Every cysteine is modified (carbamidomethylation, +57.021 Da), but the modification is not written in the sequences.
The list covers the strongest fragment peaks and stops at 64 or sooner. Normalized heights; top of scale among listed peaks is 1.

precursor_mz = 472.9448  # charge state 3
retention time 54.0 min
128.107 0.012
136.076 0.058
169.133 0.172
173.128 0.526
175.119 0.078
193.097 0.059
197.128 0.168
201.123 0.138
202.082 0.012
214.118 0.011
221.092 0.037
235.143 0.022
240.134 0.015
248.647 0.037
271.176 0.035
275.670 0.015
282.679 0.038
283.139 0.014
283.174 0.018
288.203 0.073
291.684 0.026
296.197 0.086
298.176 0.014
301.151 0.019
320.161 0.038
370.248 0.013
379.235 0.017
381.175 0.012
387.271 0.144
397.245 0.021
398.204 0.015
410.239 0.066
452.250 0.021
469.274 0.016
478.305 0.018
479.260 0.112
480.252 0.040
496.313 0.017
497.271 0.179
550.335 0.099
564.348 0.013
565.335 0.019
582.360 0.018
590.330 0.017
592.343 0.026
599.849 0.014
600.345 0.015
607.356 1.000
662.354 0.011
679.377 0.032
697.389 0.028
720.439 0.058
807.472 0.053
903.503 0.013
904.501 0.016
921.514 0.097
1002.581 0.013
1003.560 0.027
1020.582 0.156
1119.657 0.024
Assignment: SLPVVNSIGYVLR
Est. probability: 0.99
Modified residues: none | Formula: C65H109N17O18 | Precursor error: -0.8 ppm | Intensity explained: 89% | Bonds covered: 11 of 12 | From protein: Sex comb on midleg-like protein 4 (SCML4, Q8N228) | Location: 175-187 | Neutral mass: 1415.813 Da | Residues whose order the peaks leave open: S1-L2
Peak identities:
immonium Y: 136.076
PV-CO internal: 169.133
a2+: 173.128
y1+: 175.119
GY-CO internal: 193.097
PV internal: 197.128
b2+: 201.123
NS internal: 202.082
VN internal: 214.118
GY internal: 221.092
y2-NH3+: 271.176
y4++: 275.670
VNS-H2O internal: 283.139
y2+: 288.203
PVV internal: 296.197
b3+: 298.176
VNS internal: 301.151
GYV internal: 320.161
y3-NH3+: 370.248
b4-H2O+: 379.235
y3+: 387.271
b4+: 397.245
PVVN internal: 410.239
b5-H2O+: 478.305
b5+: 496.313
PVVNS internal: 497.271
y4+: 550.335
y5-NH3+: 590.330
b6-H2O+: 592.343
y11-H2O++: 599.849
y11-NH3++: 600.345
y5+: 607.356
b7-H2O+: 679.377
b7+: 697.389
y6+: 720.439
y7+: 807.472
y8-H2O+: 903.503
y8+: 921.514
y9-H2O+: 1002.581
y9-NH3+: 1003.560
y9+: 1020.582
y10+: 1119.657

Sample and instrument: The sample was prepared from Homo sapiens. Digestion was done with trypsin. The fragmentation method was HCD.